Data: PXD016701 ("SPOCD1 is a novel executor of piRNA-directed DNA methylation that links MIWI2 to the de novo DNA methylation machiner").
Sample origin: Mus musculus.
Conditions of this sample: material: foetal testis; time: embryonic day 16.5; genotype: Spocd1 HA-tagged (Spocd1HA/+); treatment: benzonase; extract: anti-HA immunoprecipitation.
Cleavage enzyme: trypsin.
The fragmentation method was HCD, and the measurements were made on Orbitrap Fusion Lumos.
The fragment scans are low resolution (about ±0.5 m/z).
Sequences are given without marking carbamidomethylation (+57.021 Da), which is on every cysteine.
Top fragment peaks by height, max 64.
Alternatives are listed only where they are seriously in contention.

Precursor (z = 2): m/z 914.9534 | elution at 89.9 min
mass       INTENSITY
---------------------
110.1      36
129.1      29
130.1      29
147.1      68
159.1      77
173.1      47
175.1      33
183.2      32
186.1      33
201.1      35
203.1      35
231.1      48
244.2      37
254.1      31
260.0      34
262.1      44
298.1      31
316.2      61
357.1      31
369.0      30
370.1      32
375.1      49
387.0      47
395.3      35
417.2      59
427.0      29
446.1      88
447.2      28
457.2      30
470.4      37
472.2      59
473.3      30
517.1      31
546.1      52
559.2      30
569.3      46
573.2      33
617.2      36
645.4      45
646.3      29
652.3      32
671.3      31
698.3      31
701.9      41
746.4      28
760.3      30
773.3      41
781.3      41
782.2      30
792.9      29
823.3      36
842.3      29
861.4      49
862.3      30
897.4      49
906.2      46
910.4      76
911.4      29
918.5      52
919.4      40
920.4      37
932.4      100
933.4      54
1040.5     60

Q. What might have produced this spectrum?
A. TEWEAATPAVAETPDIK
Confidence in the match: almost certain, 99%

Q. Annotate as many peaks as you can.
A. 129.1 -> y1-H2O, 147.1 -> y1, 159.1 -> immonium W, 231.1 -> b2, 260.0 -> y2, 375.1 -> y3, 417.2 -> b3, 472.2 -> y4, 546.1 -> b4, 573.2 -> y5, 617.2 -> b5, 773.3 -> y7, 1040.5 -> y10

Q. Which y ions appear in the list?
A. y1, y2, y3, y4, y5, y7 and y10.

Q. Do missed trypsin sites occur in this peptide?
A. No site was missed.

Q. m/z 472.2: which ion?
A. The signal at m/z 472.2 is annotated y4: the last 4 residues (PDIK), charge 1+.

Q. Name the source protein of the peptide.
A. Small ribosomal subunit protein uS7 (Rps5, P97461), residues 2 to 18.